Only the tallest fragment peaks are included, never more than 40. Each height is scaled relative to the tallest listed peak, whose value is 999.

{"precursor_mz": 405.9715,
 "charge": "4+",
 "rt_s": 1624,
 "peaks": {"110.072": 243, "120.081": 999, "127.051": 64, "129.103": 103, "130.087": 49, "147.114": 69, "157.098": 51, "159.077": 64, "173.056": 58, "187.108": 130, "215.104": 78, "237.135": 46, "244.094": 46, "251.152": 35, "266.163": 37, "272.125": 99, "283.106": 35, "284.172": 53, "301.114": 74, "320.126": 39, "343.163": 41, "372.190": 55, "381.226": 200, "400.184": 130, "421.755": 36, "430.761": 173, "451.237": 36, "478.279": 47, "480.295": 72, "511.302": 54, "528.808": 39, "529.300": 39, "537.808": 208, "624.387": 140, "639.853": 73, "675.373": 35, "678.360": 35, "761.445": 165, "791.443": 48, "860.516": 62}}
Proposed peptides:
- VGDAGFDVVHLNLHK	secure
Modifications: none
Monoisotopic mass: 1619.8420 Da
Error: +9.2 ppm
Share of listed intensity explained: 92%
Bonds covered: 12 of 14
Protein match: glycine dehydrogenase (aminomethyl-transferring) (C3Y92_06230, A0A4P6HNV1)
Matched peaks:
y1+ +K 147.114
y2+ +H 284.172
y4+ +NL 511.302
y5+ +L 624.387
y6+ +H 761.445
y6++ 381.226
y7+ +V 860.516
y7++ 430.761
y8++ +V 480.295
y9++ +D 537.808
y11++ +GF 639.853
y12++ +A 675.373
b2+ +VG 157.098
b3+ +D 272.125
b4+ +A 343.163
b5+ +G 400.184
y1-NH3+ 130.087
y2-H2O+ 266.163
y9-H2O++ 528.808
y9-NH3++ 529.300
a2+ 129.103
a5+ 372.190
int. GD 173.056
int. DV-CO 187.108
int. DV 215.104
int. VH 237.135
int. GDA 244.094
int. HL 251.152
int. GDAG 301.114
int. GFD 320.126
int. HLNL 478.279
immonium H 110.072
immonium F 120.081

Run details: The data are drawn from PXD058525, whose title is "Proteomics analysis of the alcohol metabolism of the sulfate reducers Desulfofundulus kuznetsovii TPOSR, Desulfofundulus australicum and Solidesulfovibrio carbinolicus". The sample: material: cells; genotype: wild type; treatment: electron donor: methanol; dose: 20 mM; medium: sulfate basal medium with cobalt and vitamin B12; time: mid-exponential phase. Proteolytic enzyme: trypsin. Fragmentation: HCD; instrument: Orbitrap Exploris 480.